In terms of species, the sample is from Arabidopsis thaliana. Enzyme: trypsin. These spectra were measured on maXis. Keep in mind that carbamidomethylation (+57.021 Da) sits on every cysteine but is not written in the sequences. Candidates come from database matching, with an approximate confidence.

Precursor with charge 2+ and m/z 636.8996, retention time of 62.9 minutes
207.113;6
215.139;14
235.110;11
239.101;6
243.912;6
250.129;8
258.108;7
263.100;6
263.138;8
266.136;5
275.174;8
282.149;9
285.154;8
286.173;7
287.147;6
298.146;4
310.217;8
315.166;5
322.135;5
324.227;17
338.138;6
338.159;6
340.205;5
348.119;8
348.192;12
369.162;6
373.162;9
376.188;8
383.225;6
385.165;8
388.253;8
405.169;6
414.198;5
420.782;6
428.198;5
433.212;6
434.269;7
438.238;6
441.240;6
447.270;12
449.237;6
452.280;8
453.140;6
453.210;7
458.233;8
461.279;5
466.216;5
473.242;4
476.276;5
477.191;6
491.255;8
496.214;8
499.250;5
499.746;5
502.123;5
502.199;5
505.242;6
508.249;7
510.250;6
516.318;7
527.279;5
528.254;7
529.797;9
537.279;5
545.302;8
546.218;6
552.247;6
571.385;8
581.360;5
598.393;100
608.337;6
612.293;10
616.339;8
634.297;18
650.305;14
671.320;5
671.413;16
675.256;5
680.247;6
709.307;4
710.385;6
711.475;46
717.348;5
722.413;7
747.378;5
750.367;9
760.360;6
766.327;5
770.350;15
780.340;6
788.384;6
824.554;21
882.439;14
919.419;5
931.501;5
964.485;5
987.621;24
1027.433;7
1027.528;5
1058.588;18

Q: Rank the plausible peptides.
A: TLAYLLPLLQK [99%]

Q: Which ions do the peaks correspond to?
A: 275.174: y2, 388.253: y3, 598.393: y5, 711.475: y6, 824.554: y7, 987.621: y8, 215.139: b2, 286.173: b3, 449.237: b4, 581.360: y5-NH3, 324.227: internal-LLP, 348.192: internal-LAY

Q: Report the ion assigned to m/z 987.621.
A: That's y8 at m/z 987.621, in other words the last 8 residues (YLLPLLQK), charge 1+.

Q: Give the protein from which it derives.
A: DEAD-box ATP-dependent RNA helicase 16 (RH16, Q9SW44), residues 97 to 107 (not unique: other genes encoding it, 2).